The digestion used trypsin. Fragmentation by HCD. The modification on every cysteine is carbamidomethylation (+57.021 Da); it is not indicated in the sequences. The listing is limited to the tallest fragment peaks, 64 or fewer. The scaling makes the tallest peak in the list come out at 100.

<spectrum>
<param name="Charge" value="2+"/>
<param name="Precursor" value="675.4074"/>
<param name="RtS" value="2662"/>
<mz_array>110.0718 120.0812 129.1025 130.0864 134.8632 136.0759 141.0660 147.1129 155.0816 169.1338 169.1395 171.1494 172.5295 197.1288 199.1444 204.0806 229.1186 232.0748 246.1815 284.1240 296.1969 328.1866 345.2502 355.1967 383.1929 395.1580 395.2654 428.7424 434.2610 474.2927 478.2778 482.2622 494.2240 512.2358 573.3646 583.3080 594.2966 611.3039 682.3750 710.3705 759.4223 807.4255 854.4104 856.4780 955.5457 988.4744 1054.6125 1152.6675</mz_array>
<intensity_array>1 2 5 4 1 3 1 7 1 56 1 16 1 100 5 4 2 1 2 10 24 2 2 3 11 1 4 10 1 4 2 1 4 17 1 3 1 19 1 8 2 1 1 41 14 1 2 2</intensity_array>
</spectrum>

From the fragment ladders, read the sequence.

The precursor ion (m/z 675.4074, charge 2+) has a neutral mass of 1348.800 Da.

y ions, from the C-terminus, starting at water plus a proton (19.018):
y1 147.1129: +128.0951 = K
y2 246.1815: +99.0686 = V
y3 345.2502: +99.0687 = V
y4 474.2927: +129.0425 = E
y5 573.3646: +99.0719 = V
y7 759.4223: +186.0577 = possibly A + D, or E + G (order not shown)
y8 856.4780: +97.0557 = P
y9 955.5457: +99.0677 = V
y10 1054.6125: +99.0668 = V
Intact peptide (MH+) less the final y ion: 295.20 = a stretch that the mass alone does not identify

b series from the N-terminal end, starting value H+ (1.007):
b2 199.1444: +198.1371 = tentatively V + V
b3 296.1969: +97.0525 = P
b4 395.2654: +99.0685 = V

So far the sequence reads [gap 198.1371]PVVP[gap 186.0577]VEVVK, with masses in place of the unread parts.

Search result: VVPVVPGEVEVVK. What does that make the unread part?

Gap 198.1371 -> VV (198.137)
Gap 186.0577 -> GE (186.064)
Total: 1348.797 Da calculated, 1348.800 Da from the precursor.

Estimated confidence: 99%
Fragment matches:
| m/z | ion |
|---|---|
| 856.4780 | y8 |
| 296.1969 | b3 |
| 611.3039 | internal-PGEVEV |
| 512.2358 | internal-PGEVE |
| 171.1494 | a2 |
| 955.5457 | y9 |
| 383.1929 | internal-VPGE |
| 428.7424 | y8(2+) |
| 284.1240 | internal-PGE |
| 147.1129 | y1 |
| 129.1025 | y1-H2O |
| 199.1444 | b2 |
| 474.2927 | y4 |
| 130.0864 | y1-NH3 |
| 395.2654 | b4 |
| 328.1866 | internal-VEV |
| 345.2502 | y3 |
| 246.1815 | y2 |
| 759.4223 | y7 |
| 1054.6125 | y10 |
| 478.2778 | y9(2+) |
| 573.3646 | y5 |